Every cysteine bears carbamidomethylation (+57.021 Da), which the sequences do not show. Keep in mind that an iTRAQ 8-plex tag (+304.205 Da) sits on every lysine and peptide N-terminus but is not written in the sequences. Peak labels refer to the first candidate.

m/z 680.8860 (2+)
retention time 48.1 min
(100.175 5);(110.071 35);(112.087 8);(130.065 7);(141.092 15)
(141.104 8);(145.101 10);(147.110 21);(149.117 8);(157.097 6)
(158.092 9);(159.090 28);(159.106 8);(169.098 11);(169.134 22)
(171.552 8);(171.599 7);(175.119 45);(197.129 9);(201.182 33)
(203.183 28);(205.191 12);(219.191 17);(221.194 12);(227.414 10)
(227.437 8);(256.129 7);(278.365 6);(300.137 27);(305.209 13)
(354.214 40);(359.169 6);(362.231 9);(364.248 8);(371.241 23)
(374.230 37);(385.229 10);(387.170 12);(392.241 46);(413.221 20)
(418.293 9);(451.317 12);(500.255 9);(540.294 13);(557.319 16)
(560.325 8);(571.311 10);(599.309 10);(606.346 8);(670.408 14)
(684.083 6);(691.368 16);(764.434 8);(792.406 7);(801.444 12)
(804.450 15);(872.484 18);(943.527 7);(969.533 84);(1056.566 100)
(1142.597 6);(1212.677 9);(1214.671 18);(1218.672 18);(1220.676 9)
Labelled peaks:
ion	m/z
y1	175.119
y3	371.241
y4	557.319
y5	670.408
y6	801.444
y7	872.484
y8	969.533
b1	392.241
b3	560.325
b4	691.368
b5	804.450
y1-NH3	158.092
y3-NH3	354.214
y4-NH3	540.294
a1	364.248
internal PAM	300.137
internal PAML	413.221
imm(R-NH3)	112.087
imm(W)	159.090
Call: SPAMLWPVR, probability 99%
Modifications: only the fixed ones | Calculated monoisotopic mass: 1359.7640 Da | Mass error: -4.8 ppm | Intensity explained: 41% | Backbone bonds with an ion: 7 of 8 | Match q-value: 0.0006

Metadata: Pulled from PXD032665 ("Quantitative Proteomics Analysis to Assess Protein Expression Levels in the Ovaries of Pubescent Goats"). organism=Capra hircus. Digestion of the proteins employed trypsin. Analysis was carried out on Q Exactive HF.